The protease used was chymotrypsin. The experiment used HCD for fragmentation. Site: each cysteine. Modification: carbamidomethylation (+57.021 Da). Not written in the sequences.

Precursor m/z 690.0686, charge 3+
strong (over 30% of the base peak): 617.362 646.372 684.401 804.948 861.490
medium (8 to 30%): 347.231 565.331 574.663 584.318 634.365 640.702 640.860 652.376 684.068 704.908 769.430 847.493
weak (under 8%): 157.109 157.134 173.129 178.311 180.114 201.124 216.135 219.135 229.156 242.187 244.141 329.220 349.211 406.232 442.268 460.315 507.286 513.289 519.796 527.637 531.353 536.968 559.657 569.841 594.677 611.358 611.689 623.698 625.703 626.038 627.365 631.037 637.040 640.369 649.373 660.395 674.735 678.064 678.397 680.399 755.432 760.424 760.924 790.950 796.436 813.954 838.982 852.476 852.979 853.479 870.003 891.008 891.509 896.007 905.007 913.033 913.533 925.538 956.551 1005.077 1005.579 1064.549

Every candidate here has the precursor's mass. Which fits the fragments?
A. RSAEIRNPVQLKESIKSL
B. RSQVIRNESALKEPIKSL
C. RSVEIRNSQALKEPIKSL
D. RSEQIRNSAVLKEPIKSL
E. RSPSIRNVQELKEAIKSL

E. Per candidate, the matched b and y ions number 10 for A, 9 for B, 9 for C, 9 for D and 18 for E.

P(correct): 99%
Interpreted peaks: y2 219.135; y3 347.231; y4 460.315; y5 531.353; y6 660.395; y16++ 913.033; y17++ 956.551; b2 244.141; b6++ 349.211; b7++ 406.232; b9++ 519.796; b10++ 584.318; b11++ 640.860; b12++ 704.908; b13++ 769.430; b14++ 804.948; b15++ 861.490; b16++ 925.538; y2-H2O 201.124; y3-H2O 329.220; b13-H2O++ 760.424; b13-NH3++ 760.924; b14-NH3++ 796.436; b15-NH3++ 852.979; prec-H2O+++ 684.068; prec-NH3+++ 684.401; internal KS 216.135; internal LK 242.187; internal LKEA 442.268; b15-NH3++ isotope 853.479; y16++ isotope 913.533